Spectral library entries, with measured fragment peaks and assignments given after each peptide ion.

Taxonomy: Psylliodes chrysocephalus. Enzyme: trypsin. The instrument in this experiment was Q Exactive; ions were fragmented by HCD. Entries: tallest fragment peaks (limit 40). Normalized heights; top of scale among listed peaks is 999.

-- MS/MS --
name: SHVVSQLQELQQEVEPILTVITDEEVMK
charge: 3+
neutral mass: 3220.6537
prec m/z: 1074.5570
225.098 (106) b2;
258.108 (153) internal QE;
324.166 (180) b3;
324.228 (119) internal PIL;
407.265 (146);
423.236 (190) b4;
468.208 (98);
504.758 (103) b9++;
638.324 (123) b6;
679.869 (99);
689.361 (149) b12++;
744.405 (172) y13++;
744.897 (135);
745.377 (116);
750.332 (148) y6;
751.417 (224) b7;
753.882 (347) b13++;
849.446 (99);
851.376 (284) y7;
867.936 (102) b15++;
879.469 (263) b8;
941.530 (153);
944.052 (379);
964.466 (577) y8;
998.554 (207);
1008.508 (376) b9;
1063.536 (311) y9;
1121.590 (377) b10;
1164.581 (525) y10;
1249.655 (291) b11;
1277.664 (337) y11;
1377.717 (129) b12;
1391.747 (123);
1487.803 (999) y13;
1506.757 (186) b13;
1605.823 (174) b14;
1616.842 (309) y14;
1715.928 (115) y15;
1716.905 (98);
1734.869 (313) b15
Certainty: secure, 99%

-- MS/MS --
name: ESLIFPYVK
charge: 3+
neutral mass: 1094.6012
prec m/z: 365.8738
84.081 (83) imm(K-NH3);
86.097 (481) imm(L/I);
118.086 (21);
120.081 (999) imm(F);
129.102 (141) y1-H2O;
130.086 (74) y1-NH3;
136.075 (69) imm(Y);
143.118 (100);
147.113 (155) y1;
171.113 (26);
175.118 (18);
199.071 (54) b2-H2O;
199.126 (53);
199.180 (25);
217.082 (27) b2;
228.133 (28);
233.128 (116) internal PY-CO;
235.144 (26);
245.096 (21);
246.181 (155) y2;
253.652 (139) y4++;
258.144 (22);
261.124 (199) internal PY;
266.151 (17);
294.144 (18);
305.099 (26);
305.136 (25);
312.155 (177) b3-H2O;
330.166 (183) b3;
344.164 (79);
359.662 (51);
360.192 (66) internal PYV;
402.205 (49);
409.246 (84) y3;
415.249 (49);
443.239 (62);
473.754 (50);
506.296 (280) y4;
508.305 (23);
524.276 (21)
Certainty: secure, 99%

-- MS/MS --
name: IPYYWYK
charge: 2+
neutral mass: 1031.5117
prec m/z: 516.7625
72.081 (137);
84.081 (58) imm(K-NH3);
86.097 (999) imm(L/I);
104.053 (124);
120.081 (341);
129.102 (174) y1-H2O;
130.086 (81) y1-NH3;
136.076 (123) imm(Y);
147.113 (192) y1;
171.112 (67);
175.119 (102);
183.149 (88) a2;
199.180 (287);
206.100 (171);
211.144 (82) b2;
227.175 (143);
233.128 (159);
233.163 (64);
249.123 (134);
251.121 (675);
261.124 (102);
277.118 (192);
279.116 (112);
310.176 (89) y2;
342.715 (94);
378.236 (635);
424.186 (89) internal PYY;
456.317 (147);
460.220 (639) y6++;
496.255 (88) y3;
557.366 (84);
658.415 (95);
659.317 (166) y4;
684.422 (131);
692.372 (85);
755.464 (462);
805.454 (114);
806.443 (81);
822.379 (187) y5;
919.426 (127) y6
Certainty: secure, 99%

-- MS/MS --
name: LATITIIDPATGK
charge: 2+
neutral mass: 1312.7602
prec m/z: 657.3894
104.053 (153);
120.081 (236);
129.102 (241) y1-H2O;
136.076 (405);
147.113 (133) y1;
157.134 (196) a2;
169.134 (267);
171.113 (114);
185.128 (373) b2;
185.165 (122);
187.144 (529) internal TI-CO;
197.129 (209) internal TI-H2O;
199.180 (115);
215.139 (298) internal TI;
242.150 (120);
268.166 (524) b3-H2O;
284.197 (199);
286.176 (506) b3;
305.181 (123) y3;
311.172 (172);
353.255 (196);
381.250 (180) b4-H2O;
464.286 (129);
473.272 (999) y5;
482.297 (158) b5-H2O;
548.743 (146);
556.321 (119) y11-H2O++;
558.326 (187);
588.299 (250) y6;
617.306 (236);
659.372 (128);
701.383 (478) y7;
720.346 (146);
748.345 (440);
774.399 (154);
814.469 (306) y8;
833.435 (180);
861.429 (211);
873.469 (140);
915.514 (865) y9
Certainty: secure, 99%